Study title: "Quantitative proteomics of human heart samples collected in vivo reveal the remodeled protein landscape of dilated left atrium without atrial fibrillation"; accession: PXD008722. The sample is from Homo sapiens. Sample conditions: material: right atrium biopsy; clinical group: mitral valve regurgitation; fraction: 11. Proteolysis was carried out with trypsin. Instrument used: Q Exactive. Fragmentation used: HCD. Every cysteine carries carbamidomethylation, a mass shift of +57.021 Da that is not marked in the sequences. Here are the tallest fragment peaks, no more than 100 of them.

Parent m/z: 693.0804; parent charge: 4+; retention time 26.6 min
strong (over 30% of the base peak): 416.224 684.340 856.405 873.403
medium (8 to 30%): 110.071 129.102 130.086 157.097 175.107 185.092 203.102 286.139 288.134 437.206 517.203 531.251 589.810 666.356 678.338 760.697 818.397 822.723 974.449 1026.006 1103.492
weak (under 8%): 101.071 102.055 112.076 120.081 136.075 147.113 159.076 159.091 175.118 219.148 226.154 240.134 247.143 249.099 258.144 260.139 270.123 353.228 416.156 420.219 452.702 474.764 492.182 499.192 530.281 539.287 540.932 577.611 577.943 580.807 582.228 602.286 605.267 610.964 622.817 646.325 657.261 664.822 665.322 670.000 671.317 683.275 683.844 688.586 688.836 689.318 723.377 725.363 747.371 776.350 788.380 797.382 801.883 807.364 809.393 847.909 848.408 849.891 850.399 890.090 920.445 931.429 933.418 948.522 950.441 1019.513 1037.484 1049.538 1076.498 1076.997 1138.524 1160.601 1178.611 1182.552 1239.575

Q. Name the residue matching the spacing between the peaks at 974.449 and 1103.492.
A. The interval measures 129.043 and matches glutamate (E), residue mass 129.043.

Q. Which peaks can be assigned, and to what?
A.
y20^3	684.340
y4	416.224
y24^3	856.405
y9	873.403
a2	175.107
y23^3	822.723
b2	203.102
y5	531.251
b2-H2O	185.092
y10	974.449
y20^2	1026.006
y11	1103.492
b3-H2O	286.139
internal-PRVPSE	666.356
y22^3	760.697
internal-TW	288.134
internal-TWND	517.203
y9^2	437.206
internal-TW-CO	260.139
imm W	159.091
y17^2 M+1	850.399
y7	689.318
y8	776.350
y1	175.118
y6	602.286
y17^2	849.891
internal-WND	416.156
internal-PK	226.154
y25^3	890.090
b18^3	665.322
internal-PRV	353.228
internal-KE-H2O	240.134
y13^2	664.822
internal-KE	258.144
internal-SA	159.076
imm E	102.055
internal-TW-H2O	270.123

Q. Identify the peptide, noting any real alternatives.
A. TTTWNDPRVPSEGPKETPSSAN[Deamidated]GPSR
Confidence: almost certain, 99%

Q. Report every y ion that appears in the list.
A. y1, y4, y5, y6, y7, y8, y9, y10, y11, y13, y17, y20, y22, y23, y24 and y25.

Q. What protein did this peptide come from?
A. BAG family molecular chaperone regulator 3 (BAG3, O95817), residues 46 to 71.

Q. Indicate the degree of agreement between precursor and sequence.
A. Error -2.8 ppm vs. calculated m/z 693.0823.

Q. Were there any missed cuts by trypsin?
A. missed=2; after R8 and K15.